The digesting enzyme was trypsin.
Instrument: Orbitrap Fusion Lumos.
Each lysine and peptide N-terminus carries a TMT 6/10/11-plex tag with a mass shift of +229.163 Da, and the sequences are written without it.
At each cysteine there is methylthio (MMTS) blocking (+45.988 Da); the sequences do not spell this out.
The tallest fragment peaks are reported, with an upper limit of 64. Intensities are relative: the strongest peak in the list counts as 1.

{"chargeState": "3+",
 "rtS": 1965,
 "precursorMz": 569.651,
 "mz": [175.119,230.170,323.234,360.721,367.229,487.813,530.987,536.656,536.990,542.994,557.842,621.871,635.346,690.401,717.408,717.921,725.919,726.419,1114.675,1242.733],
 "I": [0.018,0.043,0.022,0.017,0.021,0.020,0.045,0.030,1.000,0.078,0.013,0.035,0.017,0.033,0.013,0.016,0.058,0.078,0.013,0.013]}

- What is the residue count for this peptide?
  The peptide has 10 residues.

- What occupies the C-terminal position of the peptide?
  That is arginine (R).

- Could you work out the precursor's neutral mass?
  Neutral mass = 3 × (m/z − 1.00728) = 1705.931 Da.

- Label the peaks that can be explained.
  y1 +R at 175.12 | y3²⁺ +LK at 323.23 | y6²⁺ +ISE at 487.81 | b1 +H at 367.23 | y8-H3PO4 at 1114.68 | y8-H3PO4²⁺ at 557.84 | y9-H3PO4 at 1242.73 | y9-H3PO4²⁺ at 621.87 | b4-H3PO4 at 635.35 | b9-H3PO4²⁺ at 717.92 | parent-H3PO4³⁺ at 536.99 | intact tag at 230.17

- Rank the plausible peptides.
  HQAS[Phospho]ISELKR
How sure: very likely
Alternative assignments: HQASIS[Phospho]ELKR - long shot

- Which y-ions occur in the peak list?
  y1, y3 and y6.

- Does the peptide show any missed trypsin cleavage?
  Uncut after K9; total 1.